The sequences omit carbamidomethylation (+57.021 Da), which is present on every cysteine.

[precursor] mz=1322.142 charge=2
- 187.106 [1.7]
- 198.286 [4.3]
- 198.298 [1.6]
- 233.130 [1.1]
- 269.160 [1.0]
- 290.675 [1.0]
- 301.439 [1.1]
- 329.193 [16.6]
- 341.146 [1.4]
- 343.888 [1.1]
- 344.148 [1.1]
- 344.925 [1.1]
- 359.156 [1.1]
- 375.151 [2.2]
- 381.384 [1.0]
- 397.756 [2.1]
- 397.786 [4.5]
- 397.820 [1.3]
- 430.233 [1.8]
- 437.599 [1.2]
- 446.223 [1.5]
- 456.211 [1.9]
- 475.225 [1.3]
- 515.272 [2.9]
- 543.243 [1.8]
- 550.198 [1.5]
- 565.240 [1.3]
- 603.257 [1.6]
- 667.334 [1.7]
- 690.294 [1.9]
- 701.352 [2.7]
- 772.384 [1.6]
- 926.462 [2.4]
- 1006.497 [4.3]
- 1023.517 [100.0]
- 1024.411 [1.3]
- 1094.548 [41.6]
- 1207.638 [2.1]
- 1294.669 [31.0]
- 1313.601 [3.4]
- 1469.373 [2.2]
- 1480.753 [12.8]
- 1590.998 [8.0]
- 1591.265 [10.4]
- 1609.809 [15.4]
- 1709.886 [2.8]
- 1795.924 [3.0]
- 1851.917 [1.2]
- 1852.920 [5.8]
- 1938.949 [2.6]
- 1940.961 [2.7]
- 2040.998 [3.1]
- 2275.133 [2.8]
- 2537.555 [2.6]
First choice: STADVETSGSVESVSIAPPGAWWPGR
Probability correct: 98%
Lower-ranked matches: -
Modified residues: none
Intensity explained: 76%
Backbone bonds with an ion: 15 of 25
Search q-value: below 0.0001
From protein: Agenet-like domain-containing protein (A0A3Q0KGB7)
Location: 100-125
Protein's organism: Schistosoma mansoni
Order not shown by the fragments: S1-D4, V5-E6, T7-S8, S10-V11, S13-V14, P19-G20, P24-R26
Interpreted peaks:
329.193,y(3)
515.272,y(4)
701.352,y(5)
772.384,y(6)
926.462,y(8)
1023.517,y(9)
1094.548,y(10)
1207.638,y(11)
1294.669,y(12)
1480.753,y(14)
1609.809,y(15)
1795.924,y(17)
1852.920,y(18)
2040.998,y(20)
375.151,b(4)
603.257,b(6)
1006.497,y(9)-17
456.211,b(5)-18
187.106,internal-SV

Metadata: Sample from Schistosoma mansoni. Experimental condition: material: esophageal fragment; time: adult, 45 days after mouse infection. Peptides were produced with trypsin as the protease.